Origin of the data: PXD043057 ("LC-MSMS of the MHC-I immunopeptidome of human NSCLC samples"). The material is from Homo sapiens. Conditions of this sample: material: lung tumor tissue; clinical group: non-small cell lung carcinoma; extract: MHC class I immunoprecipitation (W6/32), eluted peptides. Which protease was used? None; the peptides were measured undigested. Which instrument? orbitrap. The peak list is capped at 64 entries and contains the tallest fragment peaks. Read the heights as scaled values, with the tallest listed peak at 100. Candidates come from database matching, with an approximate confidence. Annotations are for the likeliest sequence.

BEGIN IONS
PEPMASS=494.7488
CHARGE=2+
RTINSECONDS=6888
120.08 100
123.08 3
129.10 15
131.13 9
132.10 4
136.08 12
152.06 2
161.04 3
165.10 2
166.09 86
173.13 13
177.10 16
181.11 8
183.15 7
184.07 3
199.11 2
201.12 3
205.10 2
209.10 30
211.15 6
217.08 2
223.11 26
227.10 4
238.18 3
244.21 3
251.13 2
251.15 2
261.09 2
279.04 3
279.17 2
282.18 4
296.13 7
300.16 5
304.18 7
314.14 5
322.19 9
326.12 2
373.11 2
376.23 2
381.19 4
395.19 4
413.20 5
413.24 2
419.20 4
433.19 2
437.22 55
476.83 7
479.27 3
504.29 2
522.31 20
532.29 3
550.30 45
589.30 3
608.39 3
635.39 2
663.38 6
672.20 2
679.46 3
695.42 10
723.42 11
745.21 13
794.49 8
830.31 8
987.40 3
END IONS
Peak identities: 166.09 (y1) | 223.11 (y2) | 326.12 (y3) | 209.10 (b2) | 322.19 (b3) | 437.22 (b4) | 550.30 (b5) | 663.38 (b6) | 205.10 (y2-18) | 304.18 (b3-18) | 419.20 (b4-18) | 532.29 (b5-18) | 181.11 (a2) | 522.31 (a5) | 635.39 (a6) | 161.04 (internal CG) | 300.16 (internal AID) | 413.24 (internal AIDI) | 120.08 (immonium F)
Proposed peptide: HAIDIICGF - 99%
Elemental formula: C45H69N11O12S; Monoisotopic mass: 987.4848 Da; Intensity explained: 64%; Backbone bonds with an ion: 7 of 8; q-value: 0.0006; From protein: 2'-5'-oligoadenylate synthase 1 (OAS1, P00973); Position in protein: 32-40; Observed mass: 987.483 Da; Order taken from the database: H1-A2